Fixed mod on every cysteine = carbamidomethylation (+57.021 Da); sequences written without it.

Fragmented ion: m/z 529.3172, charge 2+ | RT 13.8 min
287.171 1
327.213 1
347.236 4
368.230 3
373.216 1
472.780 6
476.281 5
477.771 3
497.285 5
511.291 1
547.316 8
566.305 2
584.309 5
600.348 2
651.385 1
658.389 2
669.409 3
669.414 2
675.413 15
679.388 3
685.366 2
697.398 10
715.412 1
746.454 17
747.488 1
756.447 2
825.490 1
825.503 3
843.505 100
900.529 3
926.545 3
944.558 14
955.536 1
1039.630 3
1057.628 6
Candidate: ITPAKAESIK
Assignment confidence: confident, 99%
Precursor error: +1.8 ppm
Intensity explained: 75%
Order taken from the database: S8-K10
Peak identities: 347.236 (y3); 476.281 (y4); 547.316 (y5); 675.413 (y6); 746.454 (y7); 843.505 (y8); 944.558 (y9); 472.780 (y9^2); 658.389 (y6-NH3); 825.490 (y8-H2O); 926.545 (y9-H2O); 584.309 (internal-PAKAES)

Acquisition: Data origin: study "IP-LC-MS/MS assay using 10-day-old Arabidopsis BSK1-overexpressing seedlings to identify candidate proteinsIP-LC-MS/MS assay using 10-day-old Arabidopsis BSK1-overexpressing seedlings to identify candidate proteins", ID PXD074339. Taxonomy: Arabidopsis thaliana. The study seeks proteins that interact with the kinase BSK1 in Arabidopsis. Experimental condition: material: seedlings; time: 10 days; extract: anti-GFP immunoprecipitation. Cleaved with trypsin. The measurements used timsTOF Pro as the mass spectrometer and CID for fragmentation.